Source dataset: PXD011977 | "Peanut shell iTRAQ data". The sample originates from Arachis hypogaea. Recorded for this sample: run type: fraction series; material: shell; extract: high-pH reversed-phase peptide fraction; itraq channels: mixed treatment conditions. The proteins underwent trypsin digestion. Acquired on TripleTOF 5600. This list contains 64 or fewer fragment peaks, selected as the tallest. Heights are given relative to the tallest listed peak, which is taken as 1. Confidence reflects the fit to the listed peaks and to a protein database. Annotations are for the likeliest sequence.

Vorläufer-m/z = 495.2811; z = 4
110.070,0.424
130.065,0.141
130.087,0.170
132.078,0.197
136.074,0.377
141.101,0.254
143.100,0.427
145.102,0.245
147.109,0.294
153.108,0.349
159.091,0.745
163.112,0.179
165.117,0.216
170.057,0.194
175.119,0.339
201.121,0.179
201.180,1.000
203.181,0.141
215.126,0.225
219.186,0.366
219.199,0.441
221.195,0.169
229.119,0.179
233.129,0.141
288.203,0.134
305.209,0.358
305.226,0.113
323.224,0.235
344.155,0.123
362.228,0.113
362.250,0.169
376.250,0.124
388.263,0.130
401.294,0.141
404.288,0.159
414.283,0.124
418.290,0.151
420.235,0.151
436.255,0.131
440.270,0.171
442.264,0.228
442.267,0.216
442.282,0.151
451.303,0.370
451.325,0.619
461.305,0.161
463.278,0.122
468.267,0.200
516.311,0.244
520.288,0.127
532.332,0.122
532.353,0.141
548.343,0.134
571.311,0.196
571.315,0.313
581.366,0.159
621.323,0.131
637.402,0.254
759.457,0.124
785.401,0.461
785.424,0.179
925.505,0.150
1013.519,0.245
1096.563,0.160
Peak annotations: y1 = 451.325, y2 = 637.402, b1 = 442.267, b2 = 571.315, b4 = 785.401, b6 = 1013.519, b7-H2O = 1096.563, a1 = 414.283, imm(H) = 110.070, imm(W) = 159.091
Top hit: (itraq8)-HEVDLDTNIWK(itraq8) (secure, 98%)
Modified residues: an iTRAQ 8-plex tag on the N-terminus and an iTRAQ 8-plex tag on K11
Elemental formula: C75[13C]14H140N22[15N]2O26
Monoisotopic mass: 1977.0781 Da
Precursor error: +8.7 ppm
Backbone bonds with an ion: 6 of 10
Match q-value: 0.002
Order taken from the database: V3-D4, L5-D6, T7-I9